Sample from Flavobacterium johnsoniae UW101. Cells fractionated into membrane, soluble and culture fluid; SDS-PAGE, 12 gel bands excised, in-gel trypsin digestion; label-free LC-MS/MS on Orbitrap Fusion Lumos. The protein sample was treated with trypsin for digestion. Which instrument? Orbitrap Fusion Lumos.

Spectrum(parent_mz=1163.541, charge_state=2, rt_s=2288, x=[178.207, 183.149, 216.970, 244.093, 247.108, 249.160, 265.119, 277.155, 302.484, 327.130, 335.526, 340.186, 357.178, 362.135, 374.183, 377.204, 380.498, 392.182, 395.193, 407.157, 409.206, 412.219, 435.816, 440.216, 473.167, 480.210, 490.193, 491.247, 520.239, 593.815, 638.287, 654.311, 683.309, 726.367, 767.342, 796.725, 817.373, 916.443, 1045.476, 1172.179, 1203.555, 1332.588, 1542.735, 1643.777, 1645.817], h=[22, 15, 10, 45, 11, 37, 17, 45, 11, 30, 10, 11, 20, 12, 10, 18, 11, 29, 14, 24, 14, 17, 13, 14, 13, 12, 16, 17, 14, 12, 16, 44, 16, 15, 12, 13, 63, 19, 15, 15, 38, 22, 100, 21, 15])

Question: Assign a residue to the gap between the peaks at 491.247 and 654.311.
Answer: The gap comes to 163.064. The residue that fits is tyrosine (Y), residue mass 163.063.

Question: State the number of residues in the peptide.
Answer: 19 amino acid residues.

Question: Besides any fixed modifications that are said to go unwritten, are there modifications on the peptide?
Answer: Modifications to report: none.

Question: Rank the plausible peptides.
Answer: YLDQYTPIEGTEVYYNTEK
Confidence: 99%

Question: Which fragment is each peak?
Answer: [(1542.735, "y13"), (817.373, "y6"), (244.093, "int. DQ"), (277.155, "b2"), (654.311, "y5"), (1203.555, "y10"), (249.160, "a2"), (392.182, "b3"), (407.157, "int. DQY"), (1332.588, "y11"), (1643.777, "y14"), (357.178, "int. LDQ"), (916.443, "y7"), (377.204, "y3"), (491.247, "y4"), (265.119, "int. YT"), (683.309, "b5"), (1045.476, "y8"), (520.239, "b4"), (247.108, "int. YT-18"), (340.186, "int. PIE")]

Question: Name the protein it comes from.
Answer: DUF5977 domain-containing protein (Fjoh_2055, A5FI79), residues 12 to 30.

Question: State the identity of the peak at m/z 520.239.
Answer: The peak at m/z 520.239 comes from b4, that is, the first 4 residues (YLDQ), charge 1+.

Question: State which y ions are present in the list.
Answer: y3, y4, y5, y6, y7, y8, y10, y11, y13 and y14.